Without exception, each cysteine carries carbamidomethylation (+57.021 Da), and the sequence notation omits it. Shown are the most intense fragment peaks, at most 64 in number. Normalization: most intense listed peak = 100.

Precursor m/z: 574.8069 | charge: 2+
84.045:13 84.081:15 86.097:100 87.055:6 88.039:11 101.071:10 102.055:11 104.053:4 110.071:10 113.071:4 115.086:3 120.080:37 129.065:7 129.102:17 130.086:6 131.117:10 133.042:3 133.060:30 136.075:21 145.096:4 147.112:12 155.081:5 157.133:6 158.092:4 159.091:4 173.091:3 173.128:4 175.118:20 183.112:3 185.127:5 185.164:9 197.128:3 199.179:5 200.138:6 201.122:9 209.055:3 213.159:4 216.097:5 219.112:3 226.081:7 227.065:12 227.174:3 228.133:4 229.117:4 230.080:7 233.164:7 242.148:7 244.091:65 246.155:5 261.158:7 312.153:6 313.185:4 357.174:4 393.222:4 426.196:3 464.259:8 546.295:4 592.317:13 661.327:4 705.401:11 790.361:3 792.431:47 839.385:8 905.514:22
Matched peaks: {"y1 +R": 175.118, "y2 +A": 246.155, "y3 +F": 393.222, "y4 +A": 464.259, "y5 +Q": 592.317, "y6 +L": 705.401, "y7 +S": 792.431, "y8 +I": 905.514, "b2 +DQ": 244.091, "b3 +I": 357.174, "y1-NH3": 158.092, "b2-H2O": 226.081, "b2-NH3": 227.065, "b4-H2O": 426.196, "a1": 88.039, "a2": 216.097, "int. IS-CO": 173.128, "int. IS-H2O": 183.112, "int. IS": 201.122, "int. AF": 219.112, "int. QI": 242.148, "int. LQA": 313.185, "imm(Q-NH3)": 84.045, "imm(L/I)": 86.097, "imm(Q)": 101.071, "imm(F)": 120.080}
Match: DQISLQAFAR (confidence 99%)
Elemental formula: C50H81N15O16; Intensity explained: 61%; Bonds covered: 8 of 9; Protein's organism: Sparus aurata; Observed mass: 1147.599 Da; Order taken from the database: D1-Q2

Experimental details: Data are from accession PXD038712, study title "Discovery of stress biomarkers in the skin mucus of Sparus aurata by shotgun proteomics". Sample organism: Sparus aurata. Sample conditions: material: skin mucus; treatment: hypoxia. Peptides were produced with trypsin as the protease. MS/MS acquired on Q Exactive.